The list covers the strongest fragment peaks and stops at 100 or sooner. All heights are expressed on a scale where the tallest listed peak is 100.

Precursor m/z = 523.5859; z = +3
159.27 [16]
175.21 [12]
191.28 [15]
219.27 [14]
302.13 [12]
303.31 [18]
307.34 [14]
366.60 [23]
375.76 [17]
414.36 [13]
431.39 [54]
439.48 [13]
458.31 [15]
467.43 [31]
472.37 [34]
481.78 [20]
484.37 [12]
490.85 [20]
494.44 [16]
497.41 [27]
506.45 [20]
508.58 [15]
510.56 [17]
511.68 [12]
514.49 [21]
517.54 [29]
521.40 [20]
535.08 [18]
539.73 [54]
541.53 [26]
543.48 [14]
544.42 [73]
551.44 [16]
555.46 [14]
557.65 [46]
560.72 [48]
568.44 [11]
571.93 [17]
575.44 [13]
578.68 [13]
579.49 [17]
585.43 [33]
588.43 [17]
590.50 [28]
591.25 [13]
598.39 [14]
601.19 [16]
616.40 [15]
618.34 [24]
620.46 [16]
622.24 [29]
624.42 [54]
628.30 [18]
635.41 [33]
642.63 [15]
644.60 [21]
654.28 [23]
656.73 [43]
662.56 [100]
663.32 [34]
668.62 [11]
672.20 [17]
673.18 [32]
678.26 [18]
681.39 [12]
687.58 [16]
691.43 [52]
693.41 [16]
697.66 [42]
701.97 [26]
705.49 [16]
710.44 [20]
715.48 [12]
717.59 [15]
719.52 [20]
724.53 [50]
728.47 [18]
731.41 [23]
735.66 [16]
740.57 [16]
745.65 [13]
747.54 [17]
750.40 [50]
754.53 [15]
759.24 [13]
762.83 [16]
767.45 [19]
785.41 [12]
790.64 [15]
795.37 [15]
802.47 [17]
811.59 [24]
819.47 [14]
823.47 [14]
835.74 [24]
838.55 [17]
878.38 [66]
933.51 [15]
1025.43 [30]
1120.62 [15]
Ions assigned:
175.21: y1 +R
303.31: y2 +Q
431.39: y3 +Q
544.42: y4 +L
691.43: y5 +F
819.47: y6 +Q
472.37: b4
635.41: b5 +Y
750.40: b6 +D
375.76: b6^2
878.38: b7 +Q
1025.43: b8 +F
697.66: b11^2 +LQQ
618.34: b5-17
Top hit: AREDYDQFLQQR
Match confidence: confident, 99%
Could also be: nothing close
Mods: none
Monoisotopic mass: 1567.7379 Da
Mass error: -1.3 ppm
Share of listed intensity explained: 22%
Bonds covered: 8 of 11
From protein: Prickle-like protein 2 isoform X1 (PRICKLE2, A0A6J0UNF3)
Residues: 771-782
Species: Pogona vitticeps
Measured neutral mass: 1567.736 Da

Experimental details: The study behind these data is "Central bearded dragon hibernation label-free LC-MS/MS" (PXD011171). The sample analysed here came from Pogona vitticeps. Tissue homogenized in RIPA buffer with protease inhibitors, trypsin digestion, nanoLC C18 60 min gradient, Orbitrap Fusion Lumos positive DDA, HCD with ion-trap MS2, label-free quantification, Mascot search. The digesting enzyme was trypsin. Run on Orbitrap Fusion Lumos. Low-resolution MS/MS; allow 0.5 m/z on fragment masses.